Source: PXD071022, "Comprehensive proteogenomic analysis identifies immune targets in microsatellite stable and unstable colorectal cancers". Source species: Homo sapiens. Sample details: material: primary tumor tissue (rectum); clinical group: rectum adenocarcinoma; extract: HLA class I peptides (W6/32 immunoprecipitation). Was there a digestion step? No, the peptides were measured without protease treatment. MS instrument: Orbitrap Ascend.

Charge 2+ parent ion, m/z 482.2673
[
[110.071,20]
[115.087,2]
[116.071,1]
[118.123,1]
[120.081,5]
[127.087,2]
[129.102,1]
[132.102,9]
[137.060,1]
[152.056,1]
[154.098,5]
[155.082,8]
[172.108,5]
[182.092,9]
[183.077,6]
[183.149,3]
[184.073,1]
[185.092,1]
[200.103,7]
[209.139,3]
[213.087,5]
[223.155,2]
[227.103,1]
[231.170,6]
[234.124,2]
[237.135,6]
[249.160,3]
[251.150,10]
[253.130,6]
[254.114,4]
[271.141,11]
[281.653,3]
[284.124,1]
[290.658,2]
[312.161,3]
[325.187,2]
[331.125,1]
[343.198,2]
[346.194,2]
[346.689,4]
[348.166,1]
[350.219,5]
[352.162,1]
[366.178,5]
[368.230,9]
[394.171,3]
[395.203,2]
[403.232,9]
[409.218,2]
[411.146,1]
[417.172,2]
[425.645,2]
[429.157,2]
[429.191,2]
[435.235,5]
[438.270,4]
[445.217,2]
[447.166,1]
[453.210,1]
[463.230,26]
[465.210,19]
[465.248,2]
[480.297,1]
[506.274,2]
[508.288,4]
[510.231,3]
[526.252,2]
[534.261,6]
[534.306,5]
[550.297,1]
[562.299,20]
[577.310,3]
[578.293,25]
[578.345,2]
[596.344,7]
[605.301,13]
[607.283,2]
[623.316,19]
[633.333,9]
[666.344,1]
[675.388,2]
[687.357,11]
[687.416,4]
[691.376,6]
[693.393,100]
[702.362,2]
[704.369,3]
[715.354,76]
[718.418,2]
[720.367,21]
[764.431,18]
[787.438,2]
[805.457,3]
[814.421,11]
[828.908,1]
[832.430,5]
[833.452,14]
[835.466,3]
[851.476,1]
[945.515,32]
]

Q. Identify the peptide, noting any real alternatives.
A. QAAPDLHVL, probability 0.99

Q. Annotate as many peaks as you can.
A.
110.071	imm. H
132.102	y1
172.108	a2
182.092	b2-18
183.077	b2-17
185.092	internal PD-28
200.103	b2
209.139	internal HV-28
213.087	internal PD
223.155	internal LH-28
231.170	y2
237.135	internal HV
251.150	internal LH
253.130	b3-18
254.114	b3-17
271.141	b3
284.124	internal APD
350.219	y3-18
366.178	internal DLH
368.230	y3
463.230	internal PDLH
465.210	b5-18
465.248	internal DLHV
562.299	internal PDLHV
578.293	b6-18
596.344	y5
675.388	y6-18
693.393	y6
715.354	b7-18
764.431	y7
814.421	b8-18
832.430	b8
835.466	y8

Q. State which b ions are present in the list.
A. b2, b3 and b8.

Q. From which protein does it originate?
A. F-box only protein 32 (FBXO32, Q969P5), residues 251 to 259.

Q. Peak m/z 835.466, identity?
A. That's y8 at m/z 835.466, in other words the last 8 residues (AAPDLHVL), charge 1+.